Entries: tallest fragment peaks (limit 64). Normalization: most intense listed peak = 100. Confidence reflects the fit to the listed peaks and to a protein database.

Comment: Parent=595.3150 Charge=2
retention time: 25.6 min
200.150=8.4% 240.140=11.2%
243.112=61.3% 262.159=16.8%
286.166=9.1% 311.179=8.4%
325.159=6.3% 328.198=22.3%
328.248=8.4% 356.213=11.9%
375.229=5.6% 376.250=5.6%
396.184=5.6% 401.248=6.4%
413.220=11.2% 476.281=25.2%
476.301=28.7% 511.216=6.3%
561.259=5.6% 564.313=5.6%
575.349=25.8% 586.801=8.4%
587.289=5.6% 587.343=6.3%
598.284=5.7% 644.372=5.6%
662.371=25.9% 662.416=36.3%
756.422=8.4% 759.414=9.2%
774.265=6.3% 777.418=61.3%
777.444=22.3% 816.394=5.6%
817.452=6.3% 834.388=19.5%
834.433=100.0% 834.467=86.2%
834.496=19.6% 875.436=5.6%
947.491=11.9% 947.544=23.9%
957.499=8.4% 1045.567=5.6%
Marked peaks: 262.16 (y2 +SR), 375.23 (y3 +I), 476.28 (y4 +T), 575.35 (y5 +V), 662.37 (y6 +S), 777.42 (y7 +D), 834.43 (y8 +G), 947.49 (y9 +L), 243.11 (b3 +AGN), 413.22 (b5 +LG), 644.37 (y6-H2O), 759.41 (y7-H2O), 816.39 (y8-H2O), 396.18 (b5-NH3), 511.22 (b6-NH3), 586.80 (precursor-NH3^2+)
Candidates, best first:
- AGNLGDSVTISR	high
Mods: none | Precursor error: +4.7 ppm | Cleavages seen: 8 of 11 | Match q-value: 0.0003 | Measured neutral mass: 1188.615 Da

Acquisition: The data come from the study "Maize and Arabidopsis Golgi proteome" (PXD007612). Species listed for the study: Arabidopsis thaliana and Zea mays. Digestion enzyme: trypsin. Measured on TripleTOF 5600.